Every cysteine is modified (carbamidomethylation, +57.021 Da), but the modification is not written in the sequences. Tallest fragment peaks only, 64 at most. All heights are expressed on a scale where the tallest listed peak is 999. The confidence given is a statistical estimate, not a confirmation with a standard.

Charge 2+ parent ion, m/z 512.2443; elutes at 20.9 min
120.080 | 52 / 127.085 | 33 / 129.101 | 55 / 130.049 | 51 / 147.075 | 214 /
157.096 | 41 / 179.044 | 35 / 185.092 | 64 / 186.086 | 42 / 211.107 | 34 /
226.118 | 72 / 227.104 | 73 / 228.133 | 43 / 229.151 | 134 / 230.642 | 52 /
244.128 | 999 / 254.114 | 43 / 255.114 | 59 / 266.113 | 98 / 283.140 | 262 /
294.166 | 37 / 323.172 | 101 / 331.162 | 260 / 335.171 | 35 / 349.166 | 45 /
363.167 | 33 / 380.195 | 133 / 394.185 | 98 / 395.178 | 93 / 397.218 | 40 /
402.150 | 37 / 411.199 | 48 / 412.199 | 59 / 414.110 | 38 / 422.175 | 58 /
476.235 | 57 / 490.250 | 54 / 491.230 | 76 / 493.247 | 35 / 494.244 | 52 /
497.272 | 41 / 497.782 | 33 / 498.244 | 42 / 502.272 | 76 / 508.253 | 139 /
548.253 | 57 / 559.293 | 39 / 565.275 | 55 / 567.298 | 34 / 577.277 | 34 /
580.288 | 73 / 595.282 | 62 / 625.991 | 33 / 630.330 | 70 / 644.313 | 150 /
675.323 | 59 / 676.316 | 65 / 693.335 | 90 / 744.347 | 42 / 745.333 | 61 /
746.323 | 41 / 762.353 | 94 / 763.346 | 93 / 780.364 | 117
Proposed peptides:
#1 QGPPQGQSPQ [99%]
Mods: none
Mass error: -4.0 ppm
Matched intensity: 63%
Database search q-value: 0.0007
Protein match: Salivary acidic proline-rich phosphoprotein 1/2 (PRH1, P02810)
Protein positions: 157-166
Species: Homo sapiens
Residues whose order the peaks leave open: Q1-G2
Peak identities:
120.080 | 52 <?> / 127.085 | 33 <?> / 129.101 | 55 <?> / 130.049 | 51 <y1-NH3> / 147.075 | 214 <y1> /
157.096 | 41 <SP-CO internal> / 179.044 | 35 <?> / 185.092 | 64 <SP internal> / 186.086 | 42 <b2> / 211.107 | 34 <?> /
226.118 | 72 <y2-H2O> / 227.104 | 73 <y2-NH3> / 228.133 | 43 <?> / 229.151 | 134 <?> / 230.642 | 52 <?> /
244.128 | 999 <y2> / 254.114 | 43 <?> / 255.114 | 59 <?> / 266.113 | 98 <b3-NH3> / 283.140 | 262 <b3> /
294.166 | 37 <?> / 323.172 | 101 <PPQ internal> / 331.162 | 260 <y3> / 335.171 | 35 <?> / 349.166 | 45 <?> /
363.167 | 33 <b4-NH3> / 380.195 | 133 <b4> / 394.185 | 98 <?> / 395.178 | 93 <?> / 397.218 | 40 <?> /
402.150 | 37 <?> / 411.199 | 48 <PQGQ internal> / 412.199 | 59 <?> / 414.110 | 38 <?> / 422.175 | 58 <?> /
476.235 | 57 <?> / 490.250 | 54 <b5-H2O> / 491.230 | 76 <b5-NH3> / 493.247 | 35 <?> / 494.244 | 52 <?> /
497.272 | 41 <?> / 497.782 | 33 <?> / 498.244 | 42 <?> / 502.272 | 76 <?> / 508.253 | 139 <b5> /
548.253 | 57 <b6-NH3> / 559.293 | 39 <?> / 565.275 | 55 <b6> / 567.298 | 34 <?> / 577.277 | 34 <?> /
580.288 | 73 <?> / 595.282 | 62 <PPQGQS internal> / 625.991 | 33 <?> / 630.330 | 70 <?> / 644.313 | 150 <?> /
675.323 | 59 <b7-H2O> / 676.316 | 65 <b7-NH3> / 693.335 | 90 <b7> / 744.347 | 42 <?> / 745.333 | 61 <?> /
746.323 | 41 <?> / 762.353 | 94 <b8-H2O> / 763.346 | 93 <b8-NH3> / 780.364 | 117 <b8>

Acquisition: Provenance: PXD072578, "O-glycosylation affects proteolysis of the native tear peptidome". Organism(s): Homo sapiens. Endogenous (native) tear fluid peptides were profiled to characterise circulating O-glycopeptides and how O-glycan proximity affects proteolytic cleavage. Tear fluid from two individual donors and one pooled sample was analysed label-free without enzymatic digestion. The sample: material: tear fluid; extract: endogenous peptides (10 kDa filtrate). Digestion enzyme: none used. Tandem mass spectra were obtained on Orbitrap Eclipse by means of HCD fragmentation.